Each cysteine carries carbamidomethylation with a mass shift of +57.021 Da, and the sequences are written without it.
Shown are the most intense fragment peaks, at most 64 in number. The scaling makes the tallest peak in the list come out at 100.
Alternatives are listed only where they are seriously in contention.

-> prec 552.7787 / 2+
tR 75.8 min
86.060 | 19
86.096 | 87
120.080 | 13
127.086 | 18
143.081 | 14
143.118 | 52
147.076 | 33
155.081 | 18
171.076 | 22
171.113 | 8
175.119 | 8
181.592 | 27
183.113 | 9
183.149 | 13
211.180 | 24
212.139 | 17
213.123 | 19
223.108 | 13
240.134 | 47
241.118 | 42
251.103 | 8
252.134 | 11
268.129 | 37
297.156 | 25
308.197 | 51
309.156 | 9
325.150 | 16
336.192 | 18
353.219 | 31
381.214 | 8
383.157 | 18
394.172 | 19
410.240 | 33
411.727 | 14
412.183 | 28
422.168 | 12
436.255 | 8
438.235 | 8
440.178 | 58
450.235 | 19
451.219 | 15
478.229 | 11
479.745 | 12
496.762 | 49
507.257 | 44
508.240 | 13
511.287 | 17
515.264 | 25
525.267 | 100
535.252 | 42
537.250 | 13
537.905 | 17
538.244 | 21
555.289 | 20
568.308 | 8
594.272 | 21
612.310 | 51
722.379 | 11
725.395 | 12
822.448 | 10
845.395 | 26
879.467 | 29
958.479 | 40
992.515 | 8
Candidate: GPPGPMGPPGLAG
Certainty: 0.99
Mods: none
Chemical formula: C49H77N13O14S
Calculated mass: 1103.5434 Da
Share of listed intensity explained: 19%
Bond coverage: 7 of 12
Protein match: Collagen alpha-1(I) chain (COL1A1, P02452)
Measured neutral mass: 1103.543 Da
Peptide ends: one end was not made by the enzyme
Residues whose order the peaks leave open: G1-P2, P5-M6, P8-G10, A12-G13
Peak annotations: {"imm L/I": 86.096, "a2": 127.086, "y2": 147.076, "b2": 155.081, "b3": 252.134, "b4": 309.156, "y6": 511.287, "b6": 537.250, "y7": 568.308, "b7": 594.272, "b10": 845.395, "b11": 958.479}

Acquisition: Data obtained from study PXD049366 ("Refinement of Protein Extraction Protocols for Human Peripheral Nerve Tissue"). The sample originates from Homo sapiens. Sample details: material: sural nerve tissue, fresh frozen; extract: 8 M urea, Bioruptor sonication. The proteins had been digested by trypsin. Instrument = Orbitrap Eclipse; fragmentation = HCD.